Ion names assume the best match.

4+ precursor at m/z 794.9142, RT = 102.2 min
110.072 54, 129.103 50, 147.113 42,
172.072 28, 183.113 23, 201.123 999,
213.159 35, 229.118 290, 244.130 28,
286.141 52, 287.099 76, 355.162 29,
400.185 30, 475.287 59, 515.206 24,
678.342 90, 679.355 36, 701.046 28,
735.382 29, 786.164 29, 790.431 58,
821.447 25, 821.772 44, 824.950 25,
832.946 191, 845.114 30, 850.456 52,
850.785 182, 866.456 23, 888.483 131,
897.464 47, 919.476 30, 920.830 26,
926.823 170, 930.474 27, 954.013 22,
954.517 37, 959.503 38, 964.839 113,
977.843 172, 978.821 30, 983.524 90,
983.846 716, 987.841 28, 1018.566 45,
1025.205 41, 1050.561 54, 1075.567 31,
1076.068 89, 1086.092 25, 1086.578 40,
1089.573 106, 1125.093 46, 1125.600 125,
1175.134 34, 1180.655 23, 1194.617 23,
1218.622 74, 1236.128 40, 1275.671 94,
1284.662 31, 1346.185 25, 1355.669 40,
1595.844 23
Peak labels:
147.113: y1+
475.287: y4+
790.431: y7+
919.476: y8+
1089.573: y10+
1218.622: y11+
1355.669: y12+
678.342: y12++
832.946: y15++
897.464: y16++
954.013: y17++
1075.567: y19++
1125.093: y20++
821.447: y22+++
850.456: y23+++
983.524: y27+++
229.118: b2+
286.141: b3+
400.185: b4+
515.206: b5+
129.103: y1-H2O+
1236.128: b23-NH3++
201.123: a2+
172.072: internal-GN
213.159: internal-VL
244.130: internal-DK
287.099: internal-GND
110.072: imm. H
954.517: y17++ isotope
Sequences that fit:
* N(deam)LGNDLSNVVDKLEPVLHEGLETVDNTLK: 0.99
Mods: deamidation on N1
Chemical formula: C137H226N36O50
Precursor error: +0.9 ppm
Explained intensity: 51%
Bonds covered: 18 of 28
Source protein: BPI fold-containing family A member 2 (BPIFA2, Q96DR5)
Protein's organism: Homo sapiens
Precursor neutral mass: 3175.628 Da
Residues the ladder does not order: N1-L2, N8-V9, D11-K12, P15-L17, G20-L21, T23-D25, N26-L28

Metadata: The sample was prepared from Homo sapiens. The peptide ions were fragmented by HCD.